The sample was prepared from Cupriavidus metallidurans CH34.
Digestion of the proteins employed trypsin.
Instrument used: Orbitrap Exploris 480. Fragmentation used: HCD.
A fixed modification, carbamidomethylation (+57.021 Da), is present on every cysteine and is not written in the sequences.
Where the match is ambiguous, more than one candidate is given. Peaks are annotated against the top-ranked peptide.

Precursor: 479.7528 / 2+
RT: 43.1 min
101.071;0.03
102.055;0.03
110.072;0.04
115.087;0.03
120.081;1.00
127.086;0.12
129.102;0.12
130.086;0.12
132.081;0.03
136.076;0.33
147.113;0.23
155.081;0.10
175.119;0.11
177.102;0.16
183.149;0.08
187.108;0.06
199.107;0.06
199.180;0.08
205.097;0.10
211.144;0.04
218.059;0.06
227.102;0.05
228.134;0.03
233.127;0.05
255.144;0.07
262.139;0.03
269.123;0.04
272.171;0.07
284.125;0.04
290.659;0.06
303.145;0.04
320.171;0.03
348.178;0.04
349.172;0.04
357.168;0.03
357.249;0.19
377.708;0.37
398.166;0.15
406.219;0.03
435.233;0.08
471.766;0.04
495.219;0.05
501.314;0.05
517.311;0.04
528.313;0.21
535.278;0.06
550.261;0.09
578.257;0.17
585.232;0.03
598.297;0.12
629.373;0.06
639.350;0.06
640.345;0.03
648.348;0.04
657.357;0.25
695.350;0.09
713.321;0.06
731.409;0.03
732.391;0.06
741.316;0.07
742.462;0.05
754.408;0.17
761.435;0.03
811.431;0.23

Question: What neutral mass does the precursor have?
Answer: With 1.00728 as the proton mass, (m/z − 1.00728) × 2 = 957.491 Da.

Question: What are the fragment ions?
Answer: 147.113 = y1+; 357.249 = y3+; 528.313 = y5+; 657.357 = y6+; 754.408 = y7+; 377.708 = y7++; 811.431 = y8+; 406.219 = y8++; 205.097 = b2+; 129.102 = y1-H2O+; 130.086 = y1-NH3+; 639.350 = y6-H2O+; 585.232 = b6-NH3+; 177.102 = a2+; 127.086 = internal-GP-CO; 155.081 = internal-GP; 183.149 = internal-PI-CO; 199.107 = internal-PE-CO; 211.144 = internal-PI; 227.102 = internal-PE; 269.123 = internal-GNP; 284.125 = internal-GPE; 398.166 = internal-PEGN; 495.219 = internal-PEGNP; 102.055 = imm E; 120.081 = imm F

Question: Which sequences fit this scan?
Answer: FGPEGNPIK
Match probability: 99%

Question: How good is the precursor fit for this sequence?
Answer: Expected m/z 479.7533; deviation -1.0 ppm.